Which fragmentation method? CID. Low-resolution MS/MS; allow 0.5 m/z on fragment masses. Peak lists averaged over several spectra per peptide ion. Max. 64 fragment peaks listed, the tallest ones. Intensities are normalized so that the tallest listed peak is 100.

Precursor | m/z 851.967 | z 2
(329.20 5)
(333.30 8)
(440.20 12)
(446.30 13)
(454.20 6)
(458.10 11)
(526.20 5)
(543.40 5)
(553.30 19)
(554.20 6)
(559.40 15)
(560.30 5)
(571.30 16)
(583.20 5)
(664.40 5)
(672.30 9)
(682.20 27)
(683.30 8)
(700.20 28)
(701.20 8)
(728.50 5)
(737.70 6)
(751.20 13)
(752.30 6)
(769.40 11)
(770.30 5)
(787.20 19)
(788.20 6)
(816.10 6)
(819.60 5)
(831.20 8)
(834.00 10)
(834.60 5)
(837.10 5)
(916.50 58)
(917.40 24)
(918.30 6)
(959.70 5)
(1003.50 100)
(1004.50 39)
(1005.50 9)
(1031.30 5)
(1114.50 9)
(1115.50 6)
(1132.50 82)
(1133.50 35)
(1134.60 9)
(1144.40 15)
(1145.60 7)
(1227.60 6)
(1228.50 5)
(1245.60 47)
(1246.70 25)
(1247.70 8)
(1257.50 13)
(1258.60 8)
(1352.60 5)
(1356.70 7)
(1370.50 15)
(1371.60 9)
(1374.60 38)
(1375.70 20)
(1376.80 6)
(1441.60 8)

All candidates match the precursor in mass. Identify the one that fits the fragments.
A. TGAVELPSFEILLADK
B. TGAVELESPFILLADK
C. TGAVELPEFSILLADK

TGAVELESPFILLADK, option B.

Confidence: 99%
Assignments:
y9 1003.50
y10 1132.50
y8 916.50
y11 1245.60
y9 13C 1004.50
y12 1374.60
y10 13C 1133.50
b7 700.20
b7-H2O 682.20
y11 13C 1246.70
y8 13C 917.40
y12 13C 1375.70
b6-H2O 553.30
b8 787.20
b6 571.30
y5 559.40
b11 1144.40
b13 1370.50
b12 1257.50
y4 446.30
b5-H2O 440.20
b8-H2O 769.40
b5 458.10
y10-H2O 1114.50
b13 13C 1371.60
y6 672.30
y3 333.30
b14 1441.60
b12 13C 1258.60
b7 13C 701.20
b7-H2O 13C 683.30
b11 13C 1145.60
y12-H2O 1356.70
y11-H2O 1227.60
b6-H2O 13C 554.20
b8 13C 788.20
b8-H2O 13C 770.30
y5 13C 560.30
b4 329.20
b13-H2O 1352.60
y7 819.60
b10 1031.30